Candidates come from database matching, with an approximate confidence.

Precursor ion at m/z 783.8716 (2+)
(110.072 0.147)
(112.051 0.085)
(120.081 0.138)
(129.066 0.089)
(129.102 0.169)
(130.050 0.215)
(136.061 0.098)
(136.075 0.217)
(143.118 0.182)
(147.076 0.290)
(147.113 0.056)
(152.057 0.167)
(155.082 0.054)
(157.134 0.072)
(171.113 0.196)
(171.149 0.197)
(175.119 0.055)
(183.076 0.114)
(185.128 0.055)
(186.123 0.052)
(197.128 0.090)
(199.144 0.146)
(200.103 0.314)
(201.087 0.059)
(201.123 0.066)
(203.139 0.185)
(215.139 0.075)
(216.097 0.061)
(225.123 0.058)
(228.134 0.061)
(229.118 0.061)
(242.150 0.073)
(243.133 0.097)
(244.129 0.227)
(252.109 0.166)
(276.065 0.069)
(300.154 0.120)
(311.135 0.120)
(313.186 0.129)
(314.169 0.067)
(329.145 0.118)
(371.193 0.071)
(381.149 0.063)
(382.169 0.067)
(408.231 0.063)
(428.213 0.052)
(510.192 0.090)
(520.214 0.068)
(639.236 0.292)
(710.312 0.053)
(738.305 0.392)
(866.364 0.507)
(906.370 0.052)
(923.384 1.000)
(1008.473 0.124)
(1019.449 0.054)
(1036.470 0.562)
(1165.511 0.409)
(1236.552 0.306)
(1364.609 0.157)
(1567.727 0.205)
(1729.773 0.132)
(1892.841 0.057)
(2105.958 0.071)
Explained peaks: 203.139 (y2) | 252.109 (b2) | 381.149 (b3) | 510.192 (b4) | 639.236 (b5) | 738.305 (b6) | 866.364 (b7) | 923.384 (b8) | 1036.470 (b9) | 1165.511 (b10) | 1236.552 (b11) | 1364.609 (b12) | 185.128 (y2-18) | 313.186 (y3-18) | 314.169 (y3-17) | 1019.449 (b9-17) | 710.312 (a6) | 1008.473 (a9) | 143.118 (int(GL-28)) | 171.113 (int(GL)) | 183.076 (int(EA-18)) | 200.103 (int(AQ)) | 201.087 (int(EA)) | 201.123 (int(EV-28)) | 215.139 (int(LE-28)) | 225.123 (int(LE-18)) | 228.134 (int(VQ)) | 229.118 (int(EV)) | 242.150 (int(QI)) | 243.133 (int(LE)) | 300.154 (int(GLE)) | 311.135 (int(EAQ-18)) | 329.145 (int(EAQ)) | 371.193 (int(GLEA)) | 428.213 (int(QGLE)) | 110.072 (imm H)
Proposed peptide: NHEEEVQGLEAQIA, high
Modified residues: none
Formula: C65H103N19O26
Matched intensity: 67%
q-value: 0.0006

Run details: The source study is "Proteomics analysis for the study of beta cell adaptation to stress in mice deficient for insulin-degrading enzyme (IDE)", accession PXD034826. Biological source: Mus musculus. Conditions of this sample: strain: NOD; material: pancreatic islets. Protease: trypsin. Note that the instrument was timsTOF. The software merged each recognised isotope cluster into one peak at charge 1.